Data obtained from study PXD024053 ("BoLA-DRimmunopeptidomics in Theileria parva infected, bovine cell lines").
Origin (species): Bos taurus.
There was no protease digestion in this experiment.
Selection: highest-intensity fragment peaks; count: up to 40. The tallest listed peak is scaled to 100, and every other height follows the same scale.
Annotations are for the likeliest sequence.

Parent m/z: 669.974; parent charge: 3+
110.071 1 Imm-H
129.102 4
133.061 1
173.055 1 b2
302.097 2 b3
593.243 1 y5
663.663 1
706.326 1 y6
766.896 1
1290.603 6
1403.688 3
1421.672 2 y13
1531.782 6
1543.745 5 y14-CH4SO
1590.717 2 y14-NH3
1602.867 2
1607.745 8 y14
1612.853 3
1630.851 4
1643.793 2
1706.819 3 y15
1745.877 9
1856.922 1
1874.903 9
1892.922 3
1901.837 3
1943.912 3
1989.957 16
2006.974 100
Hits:
1. GDEVWLRM[Oxidation]GNGALHGDHQ: 90%
Formula: C84H126N28O28S; Explained intensity: 13%; Backbone bonds with an ion: 6 of 17; Protein match: Complement C1q tumor necrosis factor-related protein 3 (C1QTNF3, F6RQN4); Position in protein: 288-305; Organism: Bos taurus; Precursor neutral mass: 2006.900 Da; Order not shown by the fragments: G1-D2, L6-A12, H14-Q18